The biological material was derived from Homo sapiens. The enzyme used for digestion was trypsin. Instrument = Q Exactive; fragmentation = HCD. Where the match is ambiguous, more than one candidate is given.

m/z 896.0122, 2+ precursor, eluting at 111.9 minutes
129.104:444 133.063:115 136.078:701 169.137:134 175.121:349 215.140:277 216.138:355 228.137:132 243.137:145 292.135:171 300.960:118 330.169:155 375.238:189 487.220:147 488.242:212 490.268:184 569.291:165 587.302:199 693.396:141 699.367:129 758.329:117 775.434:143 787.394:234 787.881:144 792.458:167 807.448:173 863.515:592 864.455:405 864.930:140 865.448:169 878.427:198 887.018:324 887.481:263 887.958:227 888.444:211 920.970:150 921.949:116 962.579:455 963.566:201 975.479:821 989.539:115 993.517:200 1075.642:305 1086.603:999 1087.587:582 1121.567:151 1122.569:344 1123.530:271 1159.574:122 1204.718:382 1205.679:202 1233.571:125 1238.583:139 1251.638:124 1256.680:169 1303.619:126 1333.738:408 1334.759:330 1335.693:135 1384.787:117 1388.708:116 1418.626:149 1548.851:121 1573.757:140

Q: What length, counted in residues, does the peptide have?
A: Its length is 15 residues.

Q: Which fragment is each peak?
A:
175.121 y1
693.396 y5
792.458 y6
863.515 y7
962.579 y8
1075.642 y9
1333.738 y11
1548.851 y13
243.137 b2
330.169 b3
587.302 b5
775.434 y6-NH3
569.291 b5-H2O
215.140 a2
887.481 precursor-NH3++
136.078 immonium Y

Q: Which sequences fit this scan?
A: EISKEELVAVLELYR (confidence 99%)

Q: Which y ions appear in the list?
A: y1, y5, y6, y7, y8, y9, y11 and y13.

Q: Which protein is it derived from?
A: Two pore channel protein 1 (TPCN1, Q9ULQ1), residues 714 to 728.

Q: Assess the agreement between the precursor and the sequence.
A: The deviation from the calculated m/z of 895.9986 is +15.2 ppm.

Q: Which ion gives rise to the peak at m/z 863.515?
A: m/z 863.515: y7, the last 7 residues (AVLELYR), charge 1+.